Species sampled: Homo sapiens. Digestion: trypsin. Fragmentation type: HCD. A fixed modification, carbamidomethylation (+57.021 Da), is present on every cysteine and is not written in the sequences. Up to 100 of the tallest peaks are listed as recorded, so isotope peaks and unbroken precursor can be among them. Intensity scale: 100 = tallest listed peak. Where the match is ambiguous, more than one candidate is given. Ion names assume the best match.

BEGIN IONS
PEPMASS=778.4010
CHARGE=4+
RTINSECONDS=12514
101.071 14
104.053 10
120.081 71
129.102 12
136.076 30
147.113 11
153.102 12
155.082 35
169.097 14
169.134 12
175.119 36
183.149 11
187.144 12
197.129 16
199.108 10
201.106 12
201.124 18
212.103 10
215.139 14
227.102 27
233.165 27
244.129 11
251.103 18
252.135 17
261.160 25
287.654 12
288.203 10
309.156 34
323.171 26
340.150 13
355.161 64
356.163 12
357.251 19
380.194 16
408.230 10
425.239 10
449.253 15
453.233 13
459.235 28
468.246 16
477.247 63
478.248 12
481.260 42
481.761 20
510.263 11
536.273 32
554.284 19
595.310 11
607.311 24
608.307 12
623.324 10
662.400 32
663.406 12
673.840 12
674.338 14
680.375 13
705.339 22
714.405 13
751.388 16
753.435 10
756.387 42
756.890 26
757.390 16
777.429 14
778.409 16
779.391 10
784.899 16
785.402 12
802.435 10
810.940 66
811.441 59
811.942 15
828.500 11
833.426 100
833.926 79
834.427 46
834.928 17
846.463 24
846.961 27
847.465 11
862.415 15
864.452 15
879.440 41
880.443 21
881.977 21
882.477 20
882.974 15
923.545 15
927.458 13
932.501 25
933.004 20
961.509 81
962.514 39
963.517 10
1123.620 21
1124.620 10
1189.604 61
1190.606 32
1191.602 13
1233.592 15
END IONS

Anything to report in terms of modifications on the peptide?
Negative.

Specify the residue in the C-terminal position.
Arginine (R).

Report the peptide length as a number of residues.
Residues: 28.

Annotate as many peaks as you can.
833.426 = y16++, 961.509 = y8, 833.926 = y16++ isotope, 120.081 = imm. F, 355.161 = int QPE, 477.247 = b4-H2O, 1189.604 = y10, 834.427 = y16++ 2nd isotope, 756.387 = y14++, 481.260 = y8++, 879.440 = b7, 962.514 = y8 isotope, 175.119 = y1, 155.082 = int PG, 309.156 = int PGPG, 662.400 = y5, 1190.606 = y10 isotope, 227.102 = int PE, 233.165 = a2, 323.171 = int PGPA, 756.890 = y14++ isotope, 261.160 = b2, 880.443 = b7 isotope, 481.761 = y8++ isotope, 252.135 = int PGP, 834.928 = y16++ 3rd isotope, 751.388 = b6, 468.246 = int PEQL, 197.129 = int VP, 784.899 = y15++, 757.390 = y14++ 2nd isotope, 1233.592 = b10, 864.452 = y7, 862.415 = b7-NH3, 169.097 = int PA, 101.071 = imm. Q, 1191.602 = y10 2nd isotope, 785.402 = y15++ isotope, 356.163 = int QPE isotope, 478.248 = b4-H2O isotope, 169.134 = int VP-CO, 663.406 = y5 isotope, 595.310 = y10++, 288.203 = y2, 199.108 = int PE-CO, 212.103 = int GPG, 104.053 = imm. M, 623.324 = b5, 963.517 = y8 2nd isotope, 408.230 = b3

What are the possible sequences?
  LFFSQQQPEQLVPGPGPAPMPSDFQVLR | 99%

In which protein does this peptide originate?
GDH/6PGL endoplasmic bifunctional protein (H6PD, O95479), residues 520 to 547.

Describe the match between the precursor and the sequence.
Taking 778.3997 as the calculated m/z, the error equals +1.7 ppm.

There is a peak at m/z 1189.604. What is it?
The ion y10 accounts for m/z 1189.604: the last 10 residues (PMPSDFQVLR), charge 1+.